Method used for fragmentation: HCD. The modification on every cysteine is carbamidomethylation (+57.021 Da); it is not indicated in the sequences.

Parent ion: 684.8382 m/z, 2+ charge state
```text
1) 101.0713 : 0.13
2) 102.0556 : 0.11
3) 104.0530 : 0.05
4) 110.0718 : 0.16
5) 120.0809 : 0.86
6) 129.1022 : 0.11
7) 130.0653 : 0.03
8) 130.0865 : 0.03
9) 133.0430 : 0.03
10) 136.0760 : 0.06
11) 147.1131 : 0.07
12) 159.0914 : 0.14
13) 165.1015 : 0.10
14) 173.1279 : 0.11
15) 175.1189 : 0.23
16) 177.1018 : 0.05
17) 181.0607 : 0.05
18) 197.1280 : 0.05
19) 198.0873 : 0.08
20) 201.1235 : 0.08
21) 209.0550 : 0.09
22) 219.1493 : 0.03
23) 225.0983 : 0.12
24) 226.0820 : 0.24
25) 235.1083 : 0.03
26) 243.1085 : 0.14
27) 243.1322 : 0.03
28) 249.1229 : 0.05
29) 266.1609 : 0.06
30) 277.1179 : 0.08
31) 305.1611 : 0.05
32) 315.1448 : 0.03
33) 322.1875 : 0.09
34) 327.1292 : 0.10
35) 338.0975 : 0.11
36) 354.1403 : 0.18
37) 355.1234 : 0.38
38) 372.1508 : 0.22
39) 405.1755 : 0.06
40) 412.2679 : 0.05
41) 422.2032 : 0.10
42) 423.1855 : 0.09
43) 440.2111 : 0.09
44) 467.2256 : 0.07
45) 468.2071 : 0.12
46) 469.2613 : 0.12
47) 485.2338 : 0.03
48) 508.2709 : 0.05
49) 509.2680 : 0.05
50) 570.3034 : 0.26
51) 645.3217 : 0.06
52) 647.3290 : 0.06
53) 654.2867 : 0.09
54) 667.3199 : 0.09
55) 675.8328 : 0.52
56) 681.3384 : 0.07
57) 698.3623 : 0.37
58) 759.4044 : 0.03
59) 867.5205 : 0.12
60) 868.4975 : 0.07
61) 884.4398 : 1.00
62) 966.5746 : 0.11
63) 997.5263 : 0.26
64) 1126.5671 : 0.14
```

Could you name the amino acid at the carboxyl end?
Arginine, symbol R.

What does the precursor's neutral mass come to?
1367.662 Da, found by subtracting 1.00728 from the m/z and multiplying the difference by 2.

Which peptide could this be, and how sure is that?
{"QNEIWQTFFR": "99%"}

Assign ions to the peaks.
| m/z | ion |
|---|---|
| 175.1189 | y1 |
| 322.1875 | y2 |
| 570.3034 | y4 |
| 698.3623 | y5 |
| 884.4398 | y6 |
| 997.5263 | y7 |
| 1126.5671 | y8 |
| 243.1085 | b2 |
| 372.1508 | b3 |
| 485.2338 | b4 |
| 305.1611 | y2-NH3 |
| 681.3384 | y5-NH3 |
| 225.0983 | b2-H2O |
| 226.0820 | b2-NH3 |
| 354.1403 | b3-H2O |
| 355.1234 | b3-NH3 |
| 467.2256 | b4-H2O |
| 468.2071 | b4-NH3 |
| 654.2867 | b5-NH3 |
| 101.0713 | a1 |
| 675.8328 | precursor-H2O++ |
| 243.1322 | internal EI |
| 249.1229 | internal TF |
| 315.1448 | internal WQ |
| 102.0556 | imm. E |
| 120.0809 | imm. F |
| 159.0914 | imm. W |

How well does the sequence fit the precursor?
From the calculated m/z, 684.8384, an error of -0.3 ppm follows.

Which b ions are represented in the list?
b2, b3 and b4.